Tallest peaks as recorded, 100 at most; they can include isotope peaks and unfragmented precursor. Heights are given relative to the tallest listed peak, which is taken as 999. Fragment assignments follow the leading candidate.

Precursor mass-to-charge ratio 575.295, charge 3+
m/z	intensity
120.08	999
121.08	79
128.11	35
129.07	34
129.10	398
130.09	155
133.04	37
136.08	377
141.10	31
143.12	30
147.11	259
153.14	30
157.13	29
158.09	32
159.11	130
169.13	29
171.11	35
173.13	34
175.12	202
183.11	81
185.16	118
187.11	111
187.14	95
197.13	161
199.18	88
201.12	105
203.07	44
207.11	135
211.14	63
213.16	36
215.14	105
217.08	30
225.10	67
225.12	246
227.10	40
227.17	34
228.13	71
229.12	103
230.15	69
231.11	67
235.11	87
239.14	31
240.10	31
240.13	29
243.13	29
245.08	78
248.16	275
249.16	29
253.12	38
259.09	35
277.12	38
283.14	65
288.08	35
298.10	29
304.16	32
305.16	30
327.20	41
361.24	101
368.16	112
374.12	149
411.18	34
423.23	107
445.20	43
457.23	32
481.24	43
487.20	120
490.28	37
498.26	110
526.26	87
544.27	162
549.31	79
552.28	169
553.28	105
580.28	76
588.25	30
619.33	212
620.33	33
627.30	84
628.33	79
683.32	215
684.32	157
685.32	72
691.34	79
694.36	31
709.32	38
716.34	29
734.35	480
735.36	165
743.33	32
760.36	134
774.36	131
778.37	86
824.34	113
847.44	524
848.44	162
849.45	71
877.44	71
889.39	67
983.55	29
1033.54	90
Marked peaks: 147.11: y1 +K, 248.16: y2 +T, 361.24: y3 +I, 490.28: y4 +E, 619.33: y5 +E, 734.35: y6 +D, 847.44: y7 +L, 1033.54: y9 +SV, 445.20: b4, 544.27: b5 +V, 691.34: b6 +F, 778.37: b7 +S, 877.44: b8 +V, 129.10: y1-H2O, 130.09: y1-NH3, 230.15: y2-H2O, 716.34: y6-H2O, 227.10: b2-NH3, 526.26: b5-H2O, 760.36: b7-H2O, 159.11: internal SV-CO, 185.16: internal VL-CO, 187.11: internal SV, 187.14: internal IT-CO, 197.13: internal IT-H2O, 201.12: internal LD-CO, 207.11: internal FS-CO, 213.16: internal VL, 215.14: internal IT, 217.08: internal DE-CO, 225.12: internal EI-H2O, 229.12: internal LD, 235.11: internal FS, 243.13: internal EI, 245.08: internal DE, 259.09: internal EE, 374.12: internal DEE, 487.20: internal LDEE, 120.08: F immonium, 121.08: F immonium M+1, 249.16: y2 M+1, 620.33: y5 M+1, 735.36: y6 M+1, 848.44: y7 M+1
Best match: DKNSVFSVLDEEITK
Confidence in the match: high, 99%
Modifications: none
Chemical formula: C75H122N18O28
Calculated mass: 1722.8676 Da
Share of listed intensity explained: 63%
Species: Mus musculus

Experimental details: Species of origin: Mus musculus. Conditions of this sample: material: whole brain lysate immunoprecipitate; treatment: anti-Gαo IP, GTPγS; dose: 100 µM nucleotide; extract: gel plug in-gel tryptic digest. The proteins were cleaved with trypsin. Acquisition was done on Q Exactive Plus.